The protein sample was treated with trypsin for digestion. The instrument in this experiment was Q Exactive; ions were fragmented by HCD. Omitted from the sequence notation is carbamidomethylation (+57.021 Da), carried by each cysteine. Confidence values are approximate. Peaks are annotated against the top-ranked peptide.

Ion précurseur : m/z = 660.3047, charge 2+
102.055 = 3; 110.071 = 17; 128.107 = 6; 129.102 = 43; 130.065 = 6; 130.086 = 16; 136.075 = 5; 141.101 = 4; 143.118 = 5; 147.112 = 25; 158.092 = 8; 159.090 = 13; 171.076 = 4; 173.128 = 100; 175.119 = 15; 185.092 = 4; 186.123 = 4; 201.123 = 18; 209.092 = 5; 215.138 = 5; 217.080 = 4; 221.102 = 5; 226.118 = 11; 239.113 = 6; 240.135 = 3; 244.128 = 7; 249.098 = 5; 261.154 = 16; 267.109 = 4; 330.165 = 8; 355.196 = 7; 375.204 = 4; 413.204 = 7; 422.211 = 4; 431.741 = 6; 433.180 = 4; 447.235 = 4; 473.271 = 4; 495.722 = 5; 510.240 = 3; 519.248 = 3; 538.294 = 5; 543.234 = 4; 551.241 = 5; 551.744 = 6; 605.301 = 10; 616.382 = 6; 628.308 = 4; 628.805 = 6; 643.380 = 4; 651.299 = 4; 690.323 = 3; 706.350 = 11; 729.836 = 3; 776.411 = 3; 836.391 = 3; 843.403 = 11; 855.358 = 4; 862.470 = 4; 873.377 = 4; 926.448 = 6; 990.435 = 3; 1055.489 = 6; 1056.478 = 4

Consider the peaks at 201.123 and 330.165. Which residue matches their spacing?
The difference is 129.042, which corresponds to glutamate (E), residue mass 129.043.

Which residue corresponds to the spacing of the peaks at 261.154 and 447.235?
The spacing comes out at 186.081. That corresponds to tryptophan (W), residue mass 186.079.

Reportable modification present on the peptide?
Yes. To be listed: oxidation on M4.

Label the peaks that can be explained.
E immonium: 102.055
H immonium: 110.071
y(1)-H2O: 129.102
y(1)-NH3: 130.086
y(1): 147.112
W immonium: 159.090
a(2): 173.128
b(2): 201.123
internal-HT-H2O: 221.102
internal-HT: 239.113
y(2)-NH3: 244.128
y(2): 261.154
b(3): 330.165
y(7)-H2O²⁺: 413.204
y(7)²⁺: 422.211
y(3): 447.235
y(8)²⁺: 495.722
y(9)-H2O²⁺: 551.241
y(9)-H2O²⁺ iso1: 551.744
y(5): 605.301
parent-CH4SO²⁺: 628.308
parent-CH4SO²⁺ iso1: 628.805
parent-H2O²⁺: 651.299
y(6): 706.350
y(7): 843.403
b(8)-H2O: 855.358
b(8): 873.377
y(8)-CH4SO: 926.448
y(8): 990.435
y(9)-CH4SO: 1055.489

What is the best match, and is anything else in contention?
SIEM(ox)HTGTWNK - 99%

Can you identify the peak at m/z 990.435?
At m/z 990.435: y(8), corresponding to the last 8 residues (MHTGTWNK), charge 1+.

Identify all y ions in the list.
y1, y2, y3, y5, y6, y7 and y8.